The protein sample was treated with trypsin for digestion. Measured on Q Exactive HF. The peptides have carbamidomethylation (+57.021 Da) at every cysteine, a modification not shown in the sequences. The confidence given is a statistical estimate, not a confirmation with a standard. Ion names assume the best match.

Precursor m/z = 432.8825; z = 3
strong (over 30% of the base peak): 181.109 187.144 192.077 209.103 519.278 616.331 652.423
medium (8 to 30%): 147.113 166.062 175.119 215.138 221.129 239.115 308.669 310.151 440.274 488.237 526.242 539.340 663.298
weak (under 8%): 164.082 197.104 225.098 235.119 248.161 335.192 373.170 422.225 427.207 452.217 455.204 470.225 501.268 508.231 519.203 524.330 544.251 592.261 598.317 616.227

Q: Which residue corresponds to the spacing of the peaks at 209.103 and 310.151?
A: The spacing of 101.048 matches threonine (T), whose residue mass is 101.048.

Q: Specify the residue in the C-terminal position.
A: K, lysine.

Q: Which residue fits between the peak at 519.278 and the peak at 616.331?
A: Taking the difference yields 97.053, in agreement with proline (P), residue mass 97.053.

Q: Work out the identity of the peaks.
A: {"y1 +K": 147.113, "y2 +T": 248.161, "y3 +S": 335.192, "y4 +S": 422.225, "y5 +P": 519.278, "y6 +P": 616.331, "y6²⁺": 308.669, "b2 +AH": 209.103, "b3 +T": 310.151, "b5 +FS": 544.251, "y5-H2O": 501.268, "y6-H2O": 598.317, "b5-H2O": 526.242, "b6-H2O": 663.298, "a2": 181.109, "precursor-NH3³⁺": 427.207, "int SH-CO": 197.104, "int SH": 225.098, "int HP": 235.119, "int HT": 239.115, "int PSST": 373.170, "int PPSST": 470.225}

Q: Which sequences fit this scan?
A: AHTFSHPPSSTK
Chance of being right: 99%